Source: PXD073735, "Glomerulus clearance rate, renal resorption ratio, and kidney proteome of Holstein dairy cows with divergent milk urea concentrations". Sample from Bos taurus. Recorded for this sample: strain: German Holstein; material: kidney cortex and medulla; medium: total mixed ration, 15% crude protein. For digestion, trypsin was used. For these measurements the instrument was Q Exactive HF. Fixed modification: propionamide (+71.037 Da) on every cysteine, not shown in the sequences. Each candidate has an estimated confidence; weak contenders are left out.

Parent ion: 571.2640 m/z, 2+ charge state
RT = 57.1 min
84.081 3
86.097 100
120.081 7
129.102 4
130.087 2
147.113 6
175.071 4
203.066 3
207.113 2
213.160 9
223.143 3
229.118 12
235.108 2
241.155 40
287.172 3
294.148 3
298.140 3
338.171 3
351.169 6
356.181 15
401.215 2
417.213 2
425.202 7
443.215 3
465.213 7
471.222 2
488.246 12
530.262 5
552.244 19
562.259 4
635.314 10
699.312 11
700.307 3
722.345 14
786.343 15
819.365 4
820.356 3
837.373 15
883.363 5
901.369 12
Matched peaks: 84.081 (imm K-NH3), 86.097 (imm L/I), 120.081 (imm F), 129.102 (y1-H2O), 130.087 (y1-NH3), 147.113 (y1), 175.071 (int(DS-CO)), 203.066 (int(DS)), 207.113 (int(SF-CO)), 213.160 (a2), 223.143 (b2-H2O), 229.118 (int(LD)), 235.108 (int(SF)), 241.155 (b2), 287.172 (y3-CH4SO), 294.148 (y2), 338.171 (b3-H2O), 351.169 (y3), 356.181 (b3), 401.215 (y4-CH4SO), 425.202 (b4-H2O), 443.215 (b4), 465.213 (y4), 488.246 (y5-CH4SO), 552.244 (y5), 562.259 (p-H2O++), 635.314 (y6-CH4SO), 699.312 (y6), 722.345 (y7-CH4SO), 786.343 (y7), 837.373 (y8-CH4SO), 883.363 (y8-H2O), 901.369 (y8)
Sequence: (+27.99)-VLDSFSNGM(+15.99)K 75%